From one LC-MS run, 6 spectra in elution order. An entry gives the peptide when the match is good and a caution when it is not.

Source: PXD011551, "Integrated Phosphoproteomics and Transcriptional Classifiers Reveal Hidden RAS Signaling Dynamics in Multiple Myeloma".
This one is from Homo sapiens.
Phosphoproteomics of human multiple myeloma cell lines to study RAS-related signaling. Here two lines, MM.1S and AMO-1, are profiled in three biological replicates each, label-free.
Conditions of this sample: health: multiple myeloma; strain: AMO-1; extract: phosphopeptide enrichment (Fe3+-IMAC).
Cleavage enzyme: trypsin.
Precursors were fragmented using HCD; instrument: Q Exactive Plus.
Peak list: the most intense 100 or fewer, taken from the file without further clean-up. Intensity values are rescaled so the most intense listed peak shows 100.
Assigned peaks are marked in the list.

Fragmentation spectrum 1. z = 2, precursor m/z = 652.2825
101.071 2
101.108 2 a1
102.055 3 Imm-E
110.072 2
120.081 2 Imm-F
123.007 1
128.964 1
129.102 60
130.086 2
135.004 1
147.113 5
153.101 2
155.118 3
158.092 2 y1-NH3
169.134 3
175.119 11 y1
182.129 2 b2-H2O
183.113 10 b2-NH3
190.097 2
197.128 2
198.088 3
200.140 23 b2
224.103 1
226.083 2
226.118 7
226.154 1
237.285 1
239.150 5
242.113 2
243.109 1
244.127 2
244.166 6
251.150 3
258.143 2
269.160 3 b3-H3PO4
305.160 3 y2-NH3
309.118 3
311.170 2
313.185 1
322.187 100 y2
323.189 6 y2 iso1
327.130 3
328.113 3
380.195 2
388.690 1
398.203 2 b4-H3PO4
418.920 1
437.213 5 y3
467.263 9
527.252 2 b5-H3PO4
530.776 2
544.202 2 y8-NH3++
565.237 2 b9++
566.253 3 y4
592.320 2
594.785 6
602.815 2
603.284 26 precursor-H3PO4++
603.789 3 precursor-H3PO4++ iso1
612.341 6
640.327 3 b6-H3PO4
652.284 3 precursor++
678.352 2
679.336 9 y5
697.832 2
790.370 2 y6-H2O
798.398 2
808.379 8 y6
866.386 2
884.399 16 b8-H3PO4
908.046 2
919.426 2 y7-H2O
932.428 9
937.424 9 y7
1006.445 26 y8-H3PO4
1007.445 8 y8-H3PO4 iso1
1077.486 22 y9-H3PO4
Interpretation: KAS(ph)EEIEDFR
ID confidence: very strong, 99%
Next best: none close
Calculated mass: 1302.5493 Da
Measured neutral mass: 1302.550 Da
Residues the ladder does not order: K1-A2

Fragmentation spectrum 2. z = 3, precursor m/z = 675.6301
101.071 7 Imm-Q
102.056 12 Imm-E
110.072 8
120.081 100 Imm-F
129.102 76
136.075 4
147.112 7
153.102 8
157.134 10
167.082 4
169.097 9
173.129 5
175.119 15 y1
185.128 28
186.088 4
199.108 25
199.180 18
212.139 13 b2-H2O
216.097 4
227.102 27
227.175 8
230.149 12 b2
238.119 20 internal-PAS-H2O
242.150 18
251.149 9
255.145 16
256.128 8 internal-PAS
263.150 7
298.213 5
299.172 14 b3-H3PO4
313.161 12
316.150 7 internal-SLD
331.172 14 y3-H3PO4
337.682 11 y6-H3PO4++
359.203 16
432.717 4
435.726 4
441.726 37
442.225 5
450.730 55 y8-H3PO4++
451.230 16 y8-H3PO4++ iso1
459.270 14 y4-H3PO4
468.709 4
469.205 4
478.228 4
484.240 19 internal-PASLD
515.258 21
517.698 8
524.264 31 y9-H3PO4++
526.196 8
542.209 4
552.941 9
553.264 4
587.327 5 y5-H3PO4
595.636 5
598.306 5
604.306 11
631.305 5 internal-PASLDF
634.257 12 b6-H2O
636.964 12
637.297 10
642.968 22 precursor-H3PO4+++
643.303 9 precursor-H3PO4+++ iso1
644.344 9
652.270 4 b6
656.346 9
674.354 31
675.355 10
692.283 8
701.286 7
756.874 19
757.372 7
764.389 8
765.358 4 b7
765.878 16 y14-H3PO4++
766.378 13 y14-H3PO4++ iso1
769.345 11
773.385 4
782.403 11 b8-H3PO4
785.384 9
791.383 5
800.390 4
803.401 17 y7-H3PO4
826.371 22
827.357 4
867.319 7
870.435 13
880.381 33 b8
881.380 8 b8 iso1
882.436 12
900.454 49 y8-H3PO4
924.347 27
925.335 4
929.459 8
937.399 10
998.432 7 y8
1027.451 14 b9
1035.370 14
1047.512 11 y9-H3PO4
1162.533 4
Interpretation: KTS(ph)PASLDFPESQKSS(ph)R
ID confidence: weak, 55%
Next best: KTS(ph)PASLDFPESQKS(ph)SR (weak, 40%)
The doubt is over which residue is modified.
Measured neutral mass: 2023.868 Da

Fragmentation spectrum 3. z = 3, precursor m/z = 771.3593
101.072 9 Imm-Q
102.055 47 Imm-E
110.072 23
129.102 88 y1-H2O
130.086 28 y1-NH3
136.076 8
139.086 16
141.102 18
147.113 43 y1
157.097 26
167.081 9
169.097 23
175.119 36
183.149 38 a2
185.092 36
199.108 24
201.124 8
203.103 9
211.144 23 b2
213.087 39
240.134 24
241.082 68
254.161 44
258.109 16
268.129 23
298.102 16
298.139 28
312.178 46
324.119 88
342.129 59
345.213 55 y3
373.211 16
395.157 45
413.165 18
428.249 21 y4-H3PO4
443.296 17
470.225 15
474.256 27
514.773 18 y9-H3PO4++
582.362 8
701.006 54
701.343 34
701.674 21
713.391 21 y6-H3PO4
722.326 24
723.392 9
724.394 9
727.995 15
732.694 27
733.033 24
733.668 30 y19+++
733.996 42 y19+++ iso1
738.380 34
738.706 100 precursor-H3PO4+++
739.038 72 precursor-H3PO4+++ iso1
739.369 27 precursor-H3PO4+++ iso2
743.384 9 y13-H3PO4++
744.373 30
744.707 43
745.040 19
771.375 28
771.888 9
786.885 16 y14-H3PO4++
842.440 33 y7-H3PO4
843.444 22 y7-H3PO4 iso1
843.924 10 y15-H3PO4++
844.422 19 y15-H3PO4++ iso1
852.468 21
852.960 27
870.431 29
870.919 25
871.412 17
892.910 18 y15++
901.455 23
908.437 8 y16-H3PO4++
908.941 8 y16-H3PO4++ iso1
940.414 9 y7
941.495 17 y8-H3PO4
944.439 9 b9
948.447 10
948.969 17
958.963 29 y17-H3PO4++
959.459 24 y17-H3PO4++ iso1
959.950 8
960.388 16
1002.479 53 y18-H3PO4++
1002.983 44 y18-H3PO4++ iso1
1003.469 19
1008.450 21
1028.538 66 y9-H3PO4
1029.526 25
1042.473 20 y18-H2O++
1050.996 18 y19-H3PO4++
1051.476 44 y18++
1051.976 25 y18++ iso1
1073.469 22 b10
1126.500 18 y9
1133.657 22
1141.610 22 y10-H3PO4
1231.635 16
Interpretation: IPSTENSSQEISVEERT(ph)PTK
ID confidence: very strong, 99%
Next best: none close
Calculated mass: 2311.0581 Da
Measured neutral mass: 2311.056 Da
Residues the ladder does not order: S3-E5, N6-Q9, S12-V13, E14-T17, P18-T19

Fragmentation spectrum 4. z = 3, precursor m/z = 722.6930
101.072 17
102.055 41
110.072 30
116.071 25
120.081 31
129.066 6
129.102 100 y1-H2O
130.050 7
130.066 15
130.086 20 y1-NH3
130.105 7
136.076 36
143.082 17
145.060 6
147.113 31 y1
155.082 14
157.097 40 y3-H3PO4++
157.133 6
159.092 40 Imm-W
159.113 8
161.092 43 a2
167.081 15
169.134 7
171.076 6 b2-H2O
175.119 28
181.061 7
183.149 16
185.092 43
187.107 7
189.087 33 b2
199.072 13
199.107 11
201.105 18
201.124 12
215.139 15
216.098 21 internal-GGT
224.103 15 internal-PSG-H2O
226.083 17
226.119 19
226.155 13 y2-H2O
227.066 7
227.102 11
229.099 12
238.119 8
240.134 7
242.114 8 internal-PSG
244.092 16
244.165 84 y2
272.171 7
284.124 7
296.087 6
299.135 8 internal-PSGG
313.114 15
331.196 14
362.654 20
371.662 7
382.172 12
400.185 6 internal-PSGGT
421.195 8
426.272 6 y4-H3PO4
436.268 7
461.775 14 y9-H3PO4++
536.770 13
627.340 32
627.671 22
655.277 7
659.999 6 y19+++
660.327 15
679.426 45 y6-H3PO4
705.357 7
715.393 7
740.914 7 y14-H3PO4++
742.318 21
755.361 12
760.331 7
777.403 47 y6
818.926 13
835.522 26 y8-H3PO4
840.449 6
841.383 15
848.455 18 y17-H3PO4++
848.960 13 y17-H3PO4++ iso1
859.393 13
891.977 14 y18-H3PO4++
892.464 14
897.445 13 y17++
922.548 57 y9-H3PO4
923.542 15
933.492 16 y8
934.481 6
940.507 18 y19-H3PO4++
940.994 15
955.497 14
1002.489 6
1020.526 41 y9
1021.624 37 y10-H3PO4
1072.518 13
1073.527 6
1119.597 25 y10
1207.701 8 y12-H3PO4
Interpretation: TSPSGGTWSSVVSGVPRLS(ph)PK
ID confidence: very strong, 99%
Next best: none close
Calculated mass: 2165.0518 Da
Measured neutral mass: 2165.057 Da
Residues the ladder does not order: T1-S2, P3-S4, G5-V11, G14-V15, P16-S19

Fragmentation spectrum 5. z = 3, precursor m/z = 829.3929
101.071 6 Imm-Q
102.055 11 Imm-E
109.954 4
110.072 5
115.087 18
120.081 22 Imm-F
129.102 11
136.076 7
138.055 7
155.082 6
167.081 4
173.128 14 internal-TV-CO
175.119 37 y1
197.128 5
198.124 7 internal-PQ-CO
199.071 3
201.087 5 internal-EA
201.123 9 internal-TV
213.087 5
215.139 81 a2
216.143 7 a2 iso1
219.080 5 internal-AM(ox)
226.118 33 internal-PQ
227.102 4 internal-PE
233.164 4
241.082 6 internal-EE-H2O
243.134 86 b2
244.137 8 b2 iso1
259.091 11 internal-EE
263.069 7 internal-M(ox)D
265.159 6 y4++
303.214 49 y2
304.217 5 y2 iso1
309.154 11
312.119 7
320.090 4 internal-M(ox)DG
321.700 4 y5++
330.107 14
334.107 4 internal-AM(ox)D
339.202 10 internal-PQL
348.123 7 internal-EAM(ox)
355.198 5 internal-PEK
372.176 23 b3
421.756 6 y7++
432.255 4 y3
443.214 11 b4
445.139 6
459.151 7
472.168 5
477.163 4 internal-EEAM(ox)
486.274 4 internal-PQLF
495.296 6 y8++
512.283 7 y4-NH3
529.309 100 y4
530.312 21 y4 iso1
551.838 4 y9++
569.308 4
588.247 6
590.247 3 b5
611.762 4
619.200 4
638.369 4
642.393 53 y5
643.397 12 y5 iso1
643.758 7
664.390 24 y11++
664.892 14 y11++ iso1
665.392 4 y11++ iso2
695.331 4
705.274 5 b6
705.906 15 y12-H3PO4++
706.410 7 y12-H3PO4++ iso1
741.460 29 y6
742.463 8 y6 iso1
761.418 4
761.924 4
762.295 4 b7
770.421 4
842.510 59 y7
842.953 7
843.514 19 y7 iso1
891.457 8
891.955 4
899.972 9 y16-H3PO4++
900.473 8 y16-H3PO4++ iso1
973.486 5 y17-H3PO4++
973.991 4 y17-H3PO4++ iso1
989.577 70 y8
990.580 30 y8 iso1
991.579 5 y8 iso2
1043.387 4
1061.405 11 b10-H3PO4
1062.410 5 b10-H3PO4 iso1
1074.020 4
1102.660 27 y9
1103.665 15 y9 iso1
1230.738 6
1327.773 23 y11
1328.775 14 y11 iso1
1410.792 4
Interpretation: IEEAM(ox)DGSET(ph)PQLFTVLPEKR
ID confidence: very strong, 99%
Next best: none close
Calculated mass: 2485.1448 Da
Measured neutral mass: 2485.157 Da
Residues the ladder does not order: I1-E2, S8-T10, P11-Q12

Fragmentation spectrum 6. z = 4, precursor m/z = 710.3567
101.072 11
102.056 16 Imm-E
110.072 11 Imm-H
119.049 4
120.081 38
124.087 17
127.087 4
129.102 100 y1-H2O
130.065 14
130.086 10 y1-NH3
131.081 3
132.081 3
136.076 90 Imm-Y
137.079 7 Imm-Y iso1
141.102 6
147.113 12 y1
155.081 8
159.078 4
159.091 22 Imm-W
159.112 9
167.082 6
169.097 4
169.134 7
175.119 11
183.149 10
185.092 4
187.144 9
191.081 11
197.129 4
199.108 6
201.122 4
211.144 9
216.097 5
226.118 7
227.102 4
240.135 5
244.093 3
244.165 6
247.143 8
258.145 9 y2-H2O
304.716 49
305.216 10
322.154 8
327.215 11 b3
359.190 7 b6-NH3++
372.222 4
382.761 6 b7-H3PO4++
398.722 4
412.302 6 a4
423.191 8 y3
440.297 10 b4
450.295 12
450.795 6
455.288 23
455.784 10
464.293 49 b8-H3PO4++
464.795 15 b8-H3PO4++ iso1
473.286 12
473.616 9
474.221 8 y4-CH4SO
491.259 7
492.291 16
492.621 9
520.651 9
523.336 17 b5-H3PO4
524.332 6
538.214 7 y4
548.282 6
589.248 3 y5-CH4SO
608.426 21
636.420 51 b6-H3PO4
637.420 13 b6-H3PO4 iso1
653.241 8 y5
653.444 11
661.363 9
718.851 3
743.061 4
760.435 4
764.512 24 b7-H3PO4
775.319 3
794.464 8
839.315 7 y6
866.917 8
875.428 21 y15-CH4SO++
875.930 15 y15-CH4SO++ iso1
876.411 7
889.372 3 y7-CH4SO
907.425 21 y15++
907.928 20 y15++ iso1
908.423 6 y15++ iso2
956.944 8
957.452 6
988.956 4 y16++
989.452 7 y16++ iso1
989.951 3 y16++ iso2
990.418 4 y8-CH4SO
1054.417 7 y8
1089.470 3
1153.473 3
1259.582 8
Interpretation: RGILT(ph)LKYPIEHGIITNWDDM(ox)EK
ID confidence: very strong, 99%
Next best: none close
Calculated mass: 2837.3823 Da
Measured neutral mass: 2837.398 Da
Residues the ladder does not order: R1-I3, T5-K7, P9-I15, T16-N17, M21-E22